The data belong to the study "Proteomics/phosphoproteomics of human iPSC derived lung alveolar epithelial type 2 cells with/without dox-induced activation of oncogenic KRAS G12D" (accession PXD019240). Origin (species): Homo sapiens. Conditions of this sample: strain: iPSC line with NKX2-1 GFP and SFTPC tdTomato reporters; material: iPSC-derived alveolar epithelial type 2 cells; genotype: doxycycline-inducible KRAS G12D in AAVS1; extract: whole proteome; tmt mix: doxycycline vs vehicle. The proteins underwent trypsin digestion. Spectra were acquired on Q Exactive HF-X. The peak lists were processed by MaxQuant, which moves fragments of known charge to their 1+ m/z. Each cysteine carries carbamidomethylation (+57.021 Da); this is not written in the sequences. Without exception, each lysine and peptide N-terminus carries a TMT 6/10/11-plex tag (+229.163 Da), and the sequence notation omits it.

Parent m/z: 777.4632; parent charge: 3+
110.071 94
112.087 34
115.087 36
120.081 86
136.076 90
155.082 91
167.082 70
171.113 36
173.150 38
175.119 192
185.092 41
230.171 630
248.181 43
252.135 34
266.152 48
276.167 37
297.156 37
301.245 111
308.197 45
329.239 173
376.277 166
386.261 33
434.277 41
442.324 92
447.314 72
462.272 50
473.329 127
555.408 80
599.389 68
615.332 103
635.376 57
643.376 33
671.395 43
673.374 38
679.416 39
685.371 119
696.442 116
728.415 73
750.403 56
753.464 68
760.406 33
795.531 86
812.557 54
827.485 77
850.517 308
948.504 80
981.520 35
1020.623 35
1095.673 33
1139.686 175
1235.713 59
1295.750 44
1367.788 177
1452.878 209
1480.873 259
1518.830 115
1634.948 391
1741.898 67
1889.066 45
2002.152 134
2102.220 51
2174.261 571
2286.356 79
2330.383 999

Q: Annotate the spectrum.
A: 175.119 [y1+], 276.167 [y2+], 599.389 [y5+], 696.442 [y6+], 753.464 [y7+], 850.517 [y8+], 1020.623 [y10+], 1235.713 [y13+], 1518.830 [y16+], 1889.066 [y19+], 2002.152 [y20+], 329.239 [b1+], 442.324 [b2+], 555.408 [b3+], 812.557 [b5+], 1095.673 [b8+], 1367.788 [b12+], 1480.873 [b13+], 1634.948 [b15+], 679.416 [y6-NH3+], 795.531 [b5-NH3+], 301.245 [a1+], 1452.878 [a13+], 2330.383 [precursor+], 252.135 [internal-PGP], 308.197 [internal-PPL], 462.272 [internal-PGPPL], 112.087 [imm R-NH3], 230.171 [tag ion]

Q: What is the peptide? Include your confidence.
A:
1) VLLTRPGEGGTGLPGPPLITR	99%